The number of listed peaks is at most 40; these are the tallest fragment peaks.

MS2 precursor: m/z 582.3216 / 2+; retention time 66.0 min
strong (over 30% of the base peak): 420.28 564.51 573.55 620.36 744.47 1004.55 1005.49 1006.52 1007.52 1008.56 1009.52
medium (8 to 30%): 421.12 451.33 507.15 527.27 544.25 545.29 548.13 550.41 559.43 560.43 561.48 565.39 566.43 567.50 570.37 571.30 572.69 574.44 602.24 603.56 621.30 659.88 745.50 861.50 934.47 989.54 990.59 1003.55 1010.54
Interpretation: (tmtpro)-DSLPGSQR
Probability correct: 98%
Elemental formula: C42[13C]7H83N13[15N]2O17; Error: +1.7 ppm; Share of listed intensity explained: 41%; Cleavages seen: 5 of 7; Order not fixed by the main ion series: P4-S6
Peak assignments:
mz,ion
420.28,b1
421.12,b1 13C
507.15,b2
527.27,y5-NH3
544.25,y5
545.29,y5 13C
573.55,prec-H2O++
620.36,b3
621.30,b3 13C
744.47,y7
745.50,y7 13C
861.50,b6
989.54,b7
990.59,b7 13C

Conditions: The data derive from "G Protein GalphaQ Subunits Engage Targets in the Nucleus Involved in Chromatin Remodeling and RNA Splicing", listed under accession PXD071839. Source organism: Homo sapiens. Sample conditions: strain: HEK293A; material: cells; extract: streptavidin pulldown of biotinylated proteins; multiplexed conditions: Galphaq(Q209L)-TurboID, Galphaq(wild type)-TurboID, TurboID-CaaX control. Protein cleavage by trypsin. Fragmentation was carried out by CID, with Orbitrap Fusion as the instrument. Fragments were measured at unit resolution, so match them within 0.5 m/z.